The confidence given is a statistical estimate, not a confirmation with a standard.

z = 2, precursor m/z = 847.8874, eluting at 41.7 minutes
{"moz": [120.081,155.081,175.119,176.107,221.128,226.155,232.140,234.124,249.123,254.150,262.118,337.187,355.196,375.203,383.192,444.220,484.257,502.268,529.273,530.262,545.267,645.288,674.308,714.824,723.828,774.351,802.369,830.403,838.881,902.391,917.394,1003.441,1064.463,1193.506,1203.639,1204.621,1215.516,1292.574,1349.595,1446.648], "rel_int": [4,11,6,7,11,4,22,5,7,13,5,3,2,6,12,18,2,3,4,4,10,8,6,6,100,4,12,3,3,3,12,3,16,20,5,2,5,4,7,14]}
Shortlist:
#1 FTPGVEFDQETPDGR	near certain
Mods: none
Molecular formula: C74H107N19O27
Theoretical neutral mass: 1693.7584 Da
Mass error: +1.1 ppm
Intensity explained: 86%
Bonds covered: 13 of 14
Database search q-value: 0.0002
Peak identities:
- 175.119: y1
- 232.140: y2
- 444.220: y4
- 545.267: y5
- 674.308: y6
- 802.369: y7
- 917.394: y8
- 1064.463: y9
- 1193.506: y10
- 1292.574: y11
- 1349.595: y12
- 1446.648: y13
- 723.828: y13 2+
- 774.351: y14 2+
- 249.123: b2
- 502.268: b5
- 714.824: y13-H2O 2+
- 484.257: b5-H2O
- 221.128: a2
- 838.881: p-H2O 2+
- 155.081: int PG
- 254.150: int PGV
- 355.196: int TPGV
- 383.192: int PGVE
- 530.262: int PGVEF
- 645.288: int PGVEFD
- 120.081: imm F

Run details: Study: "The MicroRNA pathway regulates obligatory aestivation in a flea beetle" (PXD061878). The sample was taken from Psylliodes chrysocephalus. Sample details: material: whole body, adult females (pool of 4). Digested with trypsin. Spectra from Q Exactive, fragmentation method HCD.